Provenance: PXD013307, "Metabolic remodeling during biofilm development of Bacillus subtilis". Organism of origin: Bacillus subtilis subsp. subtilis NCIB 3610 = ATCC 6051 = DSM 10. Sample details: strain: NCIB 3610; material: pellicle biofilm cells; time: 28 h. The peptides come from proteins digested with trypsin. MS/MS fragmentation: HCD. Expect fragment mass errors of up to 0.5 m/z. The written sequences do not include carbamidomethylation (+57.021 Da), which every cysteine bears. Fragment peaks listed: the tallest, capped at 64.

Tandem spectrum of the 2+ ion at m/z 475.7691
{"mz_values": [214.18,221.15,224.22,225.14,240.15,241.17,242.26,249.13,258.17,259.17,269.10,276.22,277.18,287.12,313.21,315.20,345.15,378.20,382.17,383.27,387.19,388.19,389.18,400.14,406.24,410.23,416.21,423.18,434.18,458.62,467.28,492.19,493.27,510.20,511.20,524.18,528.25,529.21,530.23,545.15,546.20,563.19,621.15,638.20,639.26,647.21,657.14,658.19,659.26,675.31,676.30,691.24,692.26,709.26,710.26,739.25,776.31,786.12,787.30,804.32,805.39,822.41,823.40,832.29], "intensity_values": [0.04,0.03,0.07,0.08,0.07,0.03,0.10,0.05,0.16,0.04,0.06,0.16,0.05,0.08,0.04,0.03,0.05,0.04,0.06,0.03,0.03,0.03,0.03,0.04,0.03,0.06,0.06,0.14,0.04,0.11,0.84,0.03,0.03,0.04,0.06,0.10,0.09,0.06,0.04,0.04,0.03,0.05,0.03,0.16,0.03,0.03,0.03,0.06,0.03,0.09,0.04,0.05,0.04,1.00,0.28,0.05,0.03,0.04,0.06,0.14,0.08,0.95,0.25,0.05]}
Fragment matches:
276.22	y2
423.18	y3
524.18	y4
638.20	y5
709.26	y6
822.41	y7
242.26	b2
313.21	b3
528.25	b5
675.31	b6
804.32	b7
258.17	y2-H2O
691.24	y6-H2O
225.14	b2-NH3
410.23	b4-NH3
510.20	b5-H2O
511.20	b5-NH3
787.30	b7-NH3
639.26	y5 iso1
676.30	b6 iso1
710.26	y6 iso1
823.40	y7 iso1
Peptide call: KLANTFEK, probability 0.99
Mods: none; Calculated mass: 949.5233 Da; Precursor mass error: +0.4 ppm; Share of listed intensity explained: 60%; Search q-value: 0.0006; Protein: Oligopeptide transport ATP-binding protein OppD (oppD, P24136); Organism: Bacillus subtilis; Order not fixed by the main ion series: none